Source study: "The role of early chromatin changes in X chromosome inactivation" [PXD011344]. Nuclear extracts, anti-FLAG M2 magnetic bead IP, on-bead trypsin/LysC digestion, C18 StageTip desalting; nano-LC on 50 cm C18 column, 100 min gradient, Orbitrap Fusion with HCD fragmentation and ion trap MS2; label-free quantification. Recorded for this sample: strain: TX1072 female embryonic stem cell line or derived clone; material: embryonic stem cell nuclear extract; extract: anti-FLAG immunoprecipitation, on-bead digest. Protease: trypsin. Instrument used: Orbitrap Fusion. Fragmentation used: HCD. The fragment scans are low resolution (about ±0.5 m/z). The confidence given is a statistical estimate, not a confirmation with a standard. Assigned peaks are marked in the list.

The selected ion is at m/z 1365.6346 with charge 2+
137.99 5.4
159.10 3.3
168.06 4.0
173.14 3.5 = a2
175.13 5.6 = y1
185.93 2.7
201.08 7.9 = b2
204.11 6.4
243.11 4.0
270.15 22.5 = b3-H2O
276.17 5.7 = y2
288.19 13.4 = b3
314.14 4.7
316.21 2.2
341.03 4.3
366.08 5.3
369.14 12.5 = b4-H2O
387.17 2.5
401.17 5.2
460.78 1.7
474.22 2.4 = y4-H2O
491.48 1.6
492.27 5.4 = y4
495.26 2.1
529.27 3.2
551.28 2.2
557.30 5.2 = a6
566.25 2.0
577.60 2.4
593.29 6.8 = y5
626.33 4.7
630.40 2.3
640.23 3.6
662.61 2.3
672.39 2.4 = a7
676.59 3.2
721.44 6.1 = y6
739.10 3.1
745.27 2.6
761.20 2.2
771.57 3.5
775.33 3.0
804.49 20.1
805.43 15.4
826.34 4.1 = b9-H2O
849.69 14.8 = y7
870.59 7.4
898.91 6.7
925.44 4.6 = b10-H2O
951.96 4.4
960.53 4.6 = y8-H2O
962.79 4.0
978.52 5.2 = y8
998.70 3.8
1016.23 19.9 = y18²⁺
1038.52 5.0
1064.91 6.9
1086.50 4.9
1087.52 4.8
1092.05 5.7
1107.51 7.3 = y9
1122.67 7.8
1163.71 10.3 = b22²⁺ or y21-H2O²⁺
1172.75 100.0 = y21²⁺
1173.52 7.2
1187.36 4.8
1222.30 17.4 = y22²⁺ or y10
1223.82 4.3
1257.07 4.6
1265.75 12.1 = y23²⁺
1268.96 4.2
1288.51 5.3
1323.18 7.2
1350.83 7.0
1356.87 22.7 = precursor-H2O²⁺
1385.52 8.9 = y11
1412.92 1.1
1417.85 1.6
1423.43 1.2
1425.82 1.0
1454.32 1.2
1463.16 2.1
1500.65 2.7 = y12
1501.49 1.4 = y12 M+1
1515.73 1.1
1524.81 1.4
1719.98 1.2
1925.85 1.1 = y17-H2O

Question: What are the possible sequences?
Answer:
- SLSVPTDSGVTSVDYDEEQKTSETR (prob. 0.99)

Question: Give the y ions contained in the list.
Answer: y1, y2, y4, y5, y6, y7, y8, y9, y11, y12, y18, y21 and y23.

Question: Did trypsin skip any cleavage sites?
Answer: Missed cleavages: 1; C-terminal to K20.